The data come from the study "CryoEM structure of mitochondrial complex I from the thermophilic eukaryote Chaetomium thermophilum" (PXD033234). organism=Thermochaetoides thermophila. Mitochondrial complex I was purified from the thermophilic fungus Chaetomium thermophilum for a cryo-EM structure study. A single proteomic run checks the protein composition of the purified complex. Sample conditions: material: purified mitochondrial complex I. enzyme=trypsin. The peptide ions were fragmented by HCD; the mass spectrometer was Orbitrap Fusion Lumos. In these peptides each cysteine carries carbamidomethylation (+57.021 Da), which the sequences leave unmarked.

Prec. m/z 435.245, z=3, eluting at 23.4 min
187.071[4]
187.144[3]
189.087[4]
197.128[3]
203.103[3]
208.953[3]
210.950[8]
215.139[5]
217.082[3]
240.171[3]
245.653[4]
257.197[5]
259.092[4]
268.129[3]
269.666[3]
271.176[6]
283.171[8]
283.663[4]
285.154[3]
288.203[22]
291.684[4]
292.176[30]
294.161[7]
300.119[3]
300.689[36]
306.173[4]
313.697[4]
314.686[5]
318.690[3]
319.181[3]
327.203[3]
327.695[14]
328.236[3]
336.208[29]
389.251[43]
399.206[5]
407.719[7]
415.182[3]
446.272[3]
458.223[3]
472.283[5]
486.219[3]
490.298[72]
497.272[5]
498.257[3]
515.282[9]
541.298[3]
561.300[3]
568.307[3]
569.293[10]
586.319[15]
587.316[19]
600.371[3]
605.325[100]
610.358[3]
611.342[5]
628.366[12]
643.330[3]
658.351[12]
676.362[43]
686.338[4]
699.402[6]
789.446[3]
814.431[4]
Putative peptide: KKEELADTTLR (prob. 99%)
Modifications: none
Calculated mass: 1302.7143 Da
Bonds covered: 7 of 10
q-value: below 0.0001
Protein match: G protein beta subunit-like protein (CTHT_0026600, G0S6L1)
Residues: 35-45
Species: Chaetomium thermophilum
Observed mass: 1302.713 Da
Order not shown by the fragments: L10-R11
Assignments: internal AD = 187.071; internal TL-CO = 187.144; internal DT-CO = 189.087; internal TL-H2O = 197.128; internal TT = 203.103; internal TL = 215.139; internal DT = 217.082; b2-NH3 = 240.171; y4++ = 245.653; b2 = 257.197; internal EE = 259.092; y2-NH3 = 271.176; y2 = 288.203; y5-H2O++ = 294.161; b5-NH3++ = 306.173; b5++ = 314.686; y3 = 389.251; b7-NH3++ = 399.206; b7++ = 407.719; y4-H2O = 472.283; y4 = 490.298; b4-H2O = 497.272; b4-NH3 = 498.257; b4 = 515.282; y5-H2O = 587.316; a5 = 600.371; y5 = 605.325; b5-H2O = 610.358; b5-NH3 = 611.342; b5 = 628.366; y6-H2O = 658.351; y6 = 676.362; b6 = 699.402; y7 = 789.446; b7 = 814.431